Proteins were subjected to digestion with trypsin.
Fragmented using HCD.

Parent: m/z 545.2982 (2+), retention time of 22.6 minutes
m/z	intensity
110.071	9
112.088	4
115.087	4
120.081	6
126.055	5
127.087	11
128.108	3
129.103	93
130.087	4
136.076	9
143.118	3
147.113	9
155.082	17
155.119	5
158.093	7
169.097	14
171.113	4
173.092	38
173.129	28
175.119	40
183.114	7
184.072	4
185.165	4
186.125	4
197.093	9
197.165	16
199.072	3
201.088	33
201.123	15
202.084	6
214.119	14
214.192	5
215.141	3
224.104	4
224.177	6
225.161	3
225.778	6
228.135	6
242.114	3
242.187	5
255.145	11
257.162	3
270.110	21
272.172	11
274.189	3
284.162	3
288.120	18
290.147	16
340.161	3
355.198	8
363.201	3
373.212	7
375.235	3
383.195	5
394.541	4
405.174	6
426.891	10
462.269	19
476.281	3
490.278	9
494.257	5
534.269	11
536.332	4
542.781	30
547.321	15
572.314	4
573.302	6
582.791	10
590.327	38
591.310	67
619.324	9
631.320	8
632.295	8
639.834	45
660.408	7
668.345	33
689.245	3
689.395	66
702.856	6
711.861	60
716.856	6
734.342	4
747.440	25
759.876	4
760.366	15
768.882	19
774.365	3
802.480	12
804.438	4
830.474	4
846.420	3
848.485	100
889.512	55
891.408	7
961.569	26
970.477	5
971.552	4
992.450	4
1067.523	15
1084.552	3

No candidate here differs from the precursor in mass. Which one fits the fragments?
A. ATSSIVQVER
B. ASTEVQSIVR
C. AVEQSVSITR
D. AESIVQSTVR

AESIVQSTVR, choice D. Matched fragment ions of the b and y series: 3 for A, 3 for B, 3 for C and 10 for D.

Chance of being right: 0.99
Interpreted peaks: {"112.088": "immonium R-NH3", "158.093": "y1-NH3", "173.092": "a2", "175.119": "y1", "201.088": "b2", "257.162": "y2-NH3", "270.110": "b3-H2O", "274.189": "y2", "288.120": "b3", "375.235": "y3", "383.195": "b4-H2O", "462.269": "y4", "572.314": "y5-H2O", "573.302": "y5-NH3", "590.327": "y5", "689.395": "y6", "802.480": "y7", "889.512": "y8"}